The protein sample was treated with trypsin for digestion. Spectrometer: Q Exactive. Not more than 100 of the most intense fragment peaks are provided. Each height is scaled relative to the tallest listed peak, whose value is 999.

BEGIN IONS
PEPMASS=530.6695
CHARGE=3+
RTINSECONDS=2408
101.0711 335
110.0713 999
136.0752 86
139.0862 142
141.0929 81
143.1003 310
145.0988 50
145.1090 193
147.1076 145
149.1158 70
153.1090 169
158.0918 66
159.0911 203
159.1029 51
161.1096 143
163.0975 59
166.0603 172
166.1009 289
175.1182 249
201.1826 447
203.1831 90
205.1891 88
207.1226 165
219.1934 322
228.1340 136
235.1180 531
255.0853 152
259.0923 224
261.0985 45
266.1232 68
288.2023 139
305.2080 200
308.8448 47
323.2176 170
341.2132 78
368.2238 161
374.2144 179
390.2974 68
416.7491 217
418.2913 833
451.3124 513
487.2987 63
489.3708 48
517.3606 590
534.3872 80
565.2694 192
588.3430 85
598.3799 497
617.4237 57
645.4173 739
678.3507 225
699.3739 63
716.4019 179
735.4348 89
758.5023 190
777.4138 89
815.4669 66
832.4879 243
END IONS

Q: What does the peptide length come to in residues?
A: Residue count: 8.

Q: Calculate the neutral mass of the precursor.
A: 1588.987 Da; that is (m/z − 1.00728) times 3.

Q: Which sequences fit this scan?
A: [iTRAQ8plex]-LVQIPHFK[iTRAQ8plex]
Confidence: 99%
Alternative assignments: none close

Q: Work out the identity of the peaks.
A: imm Q (101.0711), imm H (110.0713), internal-PH-CO (207.1226), internal-VQ (228.1340), internal-PH (235.1180), cleaved tag (305.2080), internal-VQI (341.2132), y3++ (368.2238), a1+ (390.2974), y4++ (416.7491), b1+ (418.2913), y1+ (451.3124), a2+ (489.3708), b2+ (517.3606), y2+ (598.3799), a3+ (617.4237), b3+ (645.4173), y3+ (735.4348), b4+ (758.5023), y4-NH3+ (815.4669), y4+ (832.4879)

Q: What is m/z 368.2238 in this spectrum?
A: Ion y3++ is the peak at m/z 368.2238: the last 3 residues (HFK), charge 2+.